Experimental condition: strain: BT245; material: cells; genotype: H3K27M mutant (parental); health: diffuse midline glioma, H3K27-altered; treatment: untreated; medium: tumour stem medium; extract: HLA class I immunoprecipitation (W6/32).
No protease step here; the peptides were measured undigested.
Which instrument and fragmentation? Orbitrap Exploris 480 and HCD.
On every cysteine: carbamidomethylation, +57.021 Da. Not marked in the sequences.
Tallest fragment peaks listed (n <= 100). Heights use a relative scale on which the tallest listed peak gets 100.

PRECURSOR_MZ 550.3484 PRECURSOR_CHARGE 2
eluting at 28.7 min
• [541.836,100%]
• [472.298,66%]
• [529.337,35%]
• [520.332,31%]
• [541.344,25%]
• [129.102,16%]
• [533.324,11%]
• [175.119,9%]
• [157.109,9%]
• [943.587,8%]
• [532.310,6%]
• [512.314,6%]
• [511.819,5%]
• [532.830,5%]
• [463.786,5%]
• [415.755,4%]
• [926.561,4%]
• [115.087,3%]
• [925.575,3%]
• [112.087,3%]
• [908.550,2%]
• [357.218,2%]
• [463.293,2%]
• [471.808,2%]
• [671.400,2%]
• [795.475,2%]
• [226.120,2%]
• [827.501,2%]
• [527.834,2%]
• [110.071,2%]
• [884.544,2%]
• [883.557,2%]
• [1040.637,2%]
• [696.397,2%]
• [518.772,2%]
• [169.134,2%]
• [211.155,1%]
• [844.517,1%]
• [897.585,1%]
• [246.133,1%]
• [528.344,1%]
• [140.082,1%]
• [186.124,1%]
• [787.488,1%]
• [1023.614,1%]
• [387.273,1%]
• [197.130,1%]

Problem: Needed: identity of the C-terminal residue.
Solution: R = arginine.

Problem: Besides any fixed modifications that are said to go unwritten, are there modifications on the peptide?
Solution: None to report.

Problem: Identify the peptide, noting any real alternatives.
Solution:
#1 RVMGIRVLR | 0.99

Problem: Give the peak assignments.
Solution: 541.84 (prec-NH3^2), 472.30 (y(8)^2), 541.34 (prec-H2O^2), 175.12 (y(1)), 157.11 (y(1)-H2O), 943.59 (y(8)), 463.79 (y(8)-NH3^2), 926.56 (y(8)-NH3), 925.58 (b(8)), 112.09 (R-NH3 immonium), 908.55 (b(8)-NH3), 357.22 (b(6)^2), 463.29 (b(8)^2), 795.48 (b(7)-NH3), 827.50 (y(7)-NH3), 696.40 (b(6)-NH3), 844.52 (y(7)), 897.59 (a(8)), 387.27 (y(3))